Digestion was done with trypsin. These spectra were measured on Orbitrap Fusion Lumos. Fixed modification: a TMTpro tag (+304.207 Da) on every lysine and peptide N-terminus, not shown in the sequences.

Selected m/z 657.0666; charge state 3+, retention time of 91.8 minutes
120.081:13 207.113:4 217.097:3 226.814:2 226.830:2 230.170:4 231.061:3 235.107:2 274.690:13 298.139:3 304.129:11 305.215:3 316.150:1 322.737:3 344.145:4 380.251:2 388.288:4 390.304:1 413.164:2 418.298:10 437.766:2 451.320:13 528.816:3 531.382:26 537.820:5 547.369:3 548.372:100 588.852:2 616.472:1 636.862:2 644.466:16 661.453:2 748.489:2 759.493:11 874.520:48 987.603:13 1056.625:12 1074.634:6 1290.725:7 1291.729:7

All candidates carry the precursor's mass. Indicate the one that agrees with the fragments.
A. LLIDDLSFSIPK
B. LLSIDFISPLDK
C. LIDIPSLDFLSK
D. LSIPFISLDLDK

Which one? A, LLIDDLSFSIPK. Matching the b and y ions to the spectrum gives 12 for A, 3 for B, 4 for C and 2 for D.

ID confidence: 99%
Peaks accounted for: 451.320 = y1, 548.372 = y2, 274.690 = y2^2, 661.453 = y3, 748.489 = y4, 418.298 = b1, 531.382 = b2, 644.466 = b3, 759.493 = b4, 874.520 = b5, 987.603 = b6, 1074.634 = b7, 1056.625 = b7-H2O, 1290.725 = b9-H2O, 390.304 = a1, 616.472 = a3, 207.113 = SF-CO internal, 217.097 = SF-H2O internal, 231.061 = DD internal, 235.107 = SF internal, 298.139 = DLS-H2O internal, 316.150 = DLS internal, 344.145 = IDD internal, 120.081 = immonium F, 305.215 = tag ion, 1291.729 = b9-H2O isotope